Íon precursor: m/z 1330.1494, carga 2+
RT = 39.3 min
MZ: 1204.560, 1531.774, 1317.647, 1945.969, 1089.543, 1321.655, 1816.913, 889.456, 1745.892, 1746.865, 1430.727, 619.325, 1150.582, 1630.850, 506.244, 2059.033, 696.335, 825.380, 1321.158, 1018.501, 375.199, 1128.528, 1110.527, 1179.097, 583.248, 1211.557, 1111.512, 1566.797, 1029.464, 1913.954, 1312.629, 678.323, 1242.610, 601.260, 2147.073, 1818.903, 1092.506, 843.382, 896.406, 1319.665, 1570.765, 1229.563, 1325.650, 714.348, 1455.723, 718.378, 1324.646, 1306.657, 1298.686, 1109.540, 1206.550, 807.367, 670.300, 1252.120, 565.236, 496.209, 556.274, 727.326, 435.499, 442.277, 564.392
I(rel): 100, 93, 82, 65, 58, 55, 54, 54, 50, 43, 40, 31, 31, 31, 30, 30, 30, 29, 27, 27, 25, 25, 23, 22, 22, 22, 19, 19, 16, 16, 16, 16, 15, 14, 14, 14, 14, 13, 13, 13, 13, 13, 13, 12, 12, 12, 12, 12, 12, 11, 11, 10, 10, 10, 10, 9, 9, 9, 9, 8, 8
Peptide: GTGSGPGSIEADVTLLDAEGNVLMEAR
Reliability: 99%
Modified residues: none
Precursor error: +1.3 ppm
Cleavages seen: 18 of 26
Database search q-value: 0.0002
From protein: Polyketide synthase (MXAN_4528, Q1D3S7)
Species: Myxococcus xanthus
Termini: one end was not made by the enzyme
Residues whose order the peaks leave open: G1-S4, P6-S8, G20-N21, E25-R27
Peak annotations: {"y11": 1204.560, "y14": 1531.774, "y12": 1317.647, "y18": 1945.969, "y10": 1089.543, "precursor-NH3^2": 1321.655, "y17": 1816.913, "y8": 889.456, "y16": 1745.892, "y13": 1430.727, "y5": 619.325, "y22^2": 1150.582, "y15": 1630.850, "y4": 506.244, "y19": 2059.033, "b9-H2O": 696.335, "b10-H2O": 825.380, "precursor-H2O^2": 1321.158, "y9": 1018.501, "y3": 375.199, "b13": 1128.528, "b13-H2O": 1110.527, "y23^2": 1179.097, "b8-H2O": 583.248, "b14-H2O": 1211.557, "b12": 1029.464, "y25-NH3^2": 1242.610, "b8": 601.260, "b10": 843.382, "b11-H2O": 896.406, "b17": 1570.765, "b14": 1229.563, "b15-H2O+i": 1325.650, "b9": 714.348, "b16": 1455.723, "y6": 718.378, "b15-H2O": 1324.646, "b7-H2O": 496.209}

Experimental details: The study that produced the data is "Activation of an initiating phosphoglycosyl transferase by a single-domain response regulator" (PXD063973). The biological material was derived from Myxococcus xanthus DK 1622. Recorded for this sample: strain: DK1622 background; material: cells. The sample was digested using trypsin. Instrument: Orbitrap Exploris 480 (fragmentation by HCD).